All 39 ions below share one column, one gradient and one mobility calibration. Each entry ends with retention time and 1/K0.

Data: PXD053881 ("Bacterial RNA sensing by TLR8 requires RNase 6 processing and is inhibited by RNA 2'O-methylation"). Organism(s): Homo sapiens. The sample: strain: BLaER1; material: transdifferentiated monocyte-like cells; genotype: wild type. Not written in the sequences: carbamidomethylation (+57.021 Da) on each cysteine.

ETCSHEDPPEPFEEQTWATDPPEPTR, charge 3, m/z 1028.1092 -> 1/K0 0.982, RT 61.9 min
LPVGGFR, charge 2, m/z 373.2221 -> 1/K0 0.737, RT 28.5 min
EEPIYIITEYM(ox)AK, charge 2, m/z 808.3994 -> 1/K0 1.042, RT 73.3 min
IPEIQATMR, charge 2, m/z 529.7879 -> 1/K0 0.868, RT 37.8 min
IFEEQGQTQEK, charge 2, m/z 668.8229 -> 1/K0 0.931, RT 12.6 min
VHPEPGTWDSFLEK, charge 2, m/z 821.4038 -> 1/K0 1.038, RT 60.0 min
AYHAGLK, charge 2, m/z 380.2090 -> 1/K0 0.744, RT 4.5 min
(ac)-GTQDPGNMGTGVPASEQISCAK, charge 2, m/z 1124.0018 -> 1/K0 1.177, RT 50.7 min
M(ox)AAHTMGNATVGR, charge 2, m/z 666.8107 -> 1/K0 0.941, RT 7.2 min
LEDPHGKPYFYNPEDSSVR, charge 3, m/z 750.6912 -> 1/K0 0.908, RT 38.9 min
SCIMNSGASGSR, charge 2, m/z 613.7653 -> 1/K0 0.881, RT 9.4 min
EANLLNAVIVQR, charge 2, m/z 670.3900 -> 1/K0 0.953, RT 68.7 min
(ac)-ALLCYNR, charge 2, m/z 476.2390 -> 1/K0 0.813, RT 56.5 min
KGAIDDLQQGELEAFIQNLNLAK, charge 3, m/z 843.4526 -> 1/K0 0.965, RT 89.3 min
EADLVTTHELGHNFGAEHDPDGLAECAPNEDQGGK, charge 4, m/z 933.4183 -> 1/K0 0.947, RT 51.8 min
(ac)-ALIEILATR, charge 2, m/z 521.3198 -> 1/K0 0.845, RT 80.9 min
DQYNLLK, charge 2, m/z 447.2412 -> 1/K0 0.805, RT 33.7 min
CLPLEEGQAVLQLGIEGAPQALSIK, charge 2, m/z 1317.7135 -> 1/K0 1.369, RT 90.1 min
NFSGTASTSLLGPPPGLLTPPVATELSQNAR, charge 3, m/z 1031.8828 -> 1/K0 1.054, RT 87.3 min
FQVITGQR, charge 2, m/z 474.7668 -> 1/K0 0.805, RT 24.4 min
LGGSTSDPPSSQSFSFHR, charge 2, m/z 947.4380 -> 1/K0 1.089, RT 36.6 min
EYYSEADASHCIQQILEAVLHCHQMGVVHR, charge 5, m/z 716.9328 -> 1/K0 0.931, RT 83.4 min
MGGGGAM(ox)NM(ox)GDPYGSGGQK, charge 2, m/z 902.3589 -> 1/K0 1.034, RT 10.7 min
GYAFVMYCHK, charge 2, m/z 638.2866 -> 1/K0 0.930, RT 38.0 min
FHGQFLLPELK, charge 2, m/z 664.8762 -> 1/K0 0.971, RT 65.4 min
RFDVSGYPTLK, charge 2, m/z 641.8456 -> 1/K0 0.938, RT 42.8 min
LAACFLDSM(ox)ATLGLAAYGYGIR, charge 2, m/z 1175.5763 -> 1/K0 1.284, RT 86.6 min
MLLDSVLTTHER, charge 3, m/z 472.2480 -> 1/K0 0.778, RT 59.6 min
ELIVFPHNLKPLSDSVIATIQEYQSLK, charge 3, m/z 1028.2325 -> 1/K0 1.070, RT 90.3 min
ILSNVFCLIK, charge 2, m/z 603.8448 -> 1/K0 0.897, RT 80.2 min
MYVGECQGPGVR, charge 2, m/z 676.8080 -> 1/K0 0.933, RT 24.9 min
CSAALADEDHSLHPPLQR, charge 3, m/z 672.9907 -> 1/K0 0.911, RT 33.5 min
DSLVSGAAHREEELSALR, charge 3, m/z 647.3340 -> 1/K0 0.904, RT 49.5 min
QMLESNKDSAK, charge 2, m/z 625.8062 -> 1/K0 0.918, RT 5.7 min
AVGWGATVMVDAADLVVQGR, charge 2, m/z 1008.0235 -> 1/K0 1.184, RT 89.5 min
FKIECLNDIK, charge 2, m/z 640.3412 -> 1/K0 0.955, RT 47.7 min
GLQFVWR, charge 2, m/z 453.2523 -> 1/K0 0.763, RT 62.5 min
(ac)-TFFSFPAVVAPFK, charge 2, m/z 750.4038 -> 1/K0 0.994, RT 94.5 min
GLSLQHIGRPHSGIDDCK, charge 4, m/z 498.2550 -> 1/K0 0.823, RT 25.8 min